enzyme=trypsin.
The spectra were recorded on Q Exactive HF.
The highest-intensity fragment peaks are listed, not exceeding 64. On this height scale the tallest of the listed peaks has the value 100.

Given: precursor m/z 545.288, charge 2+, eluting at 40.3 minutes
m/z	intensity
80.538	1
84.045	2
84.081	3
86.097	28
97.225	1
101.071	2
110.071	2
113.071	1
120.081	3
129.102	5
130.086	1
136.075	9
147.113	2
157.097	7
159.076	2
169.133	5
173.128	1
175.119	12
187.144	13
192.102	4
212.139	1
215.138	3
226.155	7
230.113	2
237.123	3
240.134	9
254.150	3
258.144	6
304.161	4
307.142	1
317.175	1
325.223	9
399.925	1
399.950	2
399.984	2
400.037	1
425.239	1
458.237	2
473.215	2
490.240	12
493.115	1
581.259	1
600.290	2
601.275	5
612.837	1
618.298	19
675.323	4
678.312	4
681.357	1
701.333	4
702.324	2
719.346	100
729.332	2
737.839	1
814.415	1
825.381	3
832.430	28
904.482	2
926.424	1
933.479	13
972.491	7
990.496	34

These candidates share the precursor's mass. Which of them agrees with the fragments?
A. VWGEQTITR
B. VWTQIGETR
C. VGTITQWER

C fits best.

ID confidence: confident
Fragment assignments:
ion	m/z
y5	719.346
y8	990.496
y6	832.430
imm(L/I)	86.097
y4	618.298
TI-CO internal	187.144
y7	933.479
y1	175.119
y3	490.240
b3-H2O	240.134
b2	157.097
y8-H2O	972.491
b3	258.144
y4-NH3	601.275
a2	129.102
y2	304.161
y5-H2O	701.333
TI internal	215.138
y5-NH3	702.324
imm(Q)	101.071
y4-H2O	600.290
y3-NH3	473.215
imm(E-H2O)	84.045
y7-H2O^2+	458.237
GT internal	159.076
TQ internal	230.113
y6-H2O	814.415